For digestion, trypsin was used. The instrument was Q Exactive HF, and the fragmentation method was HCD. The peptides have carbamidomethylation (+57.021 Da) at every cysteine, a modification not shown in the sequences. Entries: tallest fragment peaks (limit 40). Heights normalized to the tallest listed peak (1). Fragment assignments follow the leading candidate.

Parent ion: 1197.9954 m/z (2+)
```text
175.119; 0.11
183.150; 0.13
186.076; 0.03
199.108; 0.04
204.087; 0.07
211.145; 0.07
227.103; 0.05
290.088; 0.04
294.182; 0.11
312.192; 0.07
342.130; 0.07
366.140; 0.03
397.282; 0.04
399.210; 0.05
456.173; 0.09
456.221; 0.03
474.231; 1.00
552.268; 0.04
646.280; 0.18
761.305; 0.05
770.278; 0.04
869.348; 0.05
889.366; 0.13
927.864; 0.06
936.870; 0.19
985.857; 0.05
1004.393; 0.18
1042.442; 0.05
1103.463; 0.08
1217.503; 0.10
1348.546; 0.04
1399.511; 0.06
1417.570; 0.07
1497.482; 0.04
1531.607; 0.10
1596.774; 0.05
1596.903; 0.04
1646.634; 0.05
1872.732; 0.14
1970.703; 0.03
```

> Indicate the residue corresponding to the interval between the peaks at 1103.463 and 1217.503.
Observed difference: 114.040. Matching residue: asparagine (N). Residue mass: 114.043.

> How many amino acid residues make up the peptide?
21 amino acid residues.

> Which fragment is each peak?
y1 +R 175.119; y4 +PSD 474.231; y6 +GD 646.280; y7 +D 761.305; y8 +Q 889.366; y9 +D 1004.393; y10 +V 1103.463; y11 +N 1217.503; y12 +M 1348.546; y17 1970.703; y17^2+ 985.857; b3 +LTP 312.192; y4-H2O 456.221; y13-H3PO4 1417.570; y14-H3PO4 1531.607; y15-H3PO4 1646.634; y17-H3PO4 1872.732; y17-H3PO4^2+ 936.870; b3-H2O 294.182; internal PL-CO 183.150; internal TP 199.108; internal PL 211.145; internal PE 227.103; internal PED 342.130; internal PEDN 456.173; internal PLPED 552.268

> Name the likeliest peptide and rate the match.
LTPLPEDNS[Phospho]MNVDQDGDPSDR
Certainty: near certain

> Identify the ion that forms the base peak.
m/z 474.231 is assigned as y4, that is, the last 4 residues (PSDR), charge 1+.

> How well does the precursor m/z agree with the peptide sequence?
From the calculated m/z, 1197.9914, an error of +3.3 ppm follows.

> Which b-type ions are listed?
b3.

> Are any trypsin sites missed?
No, none.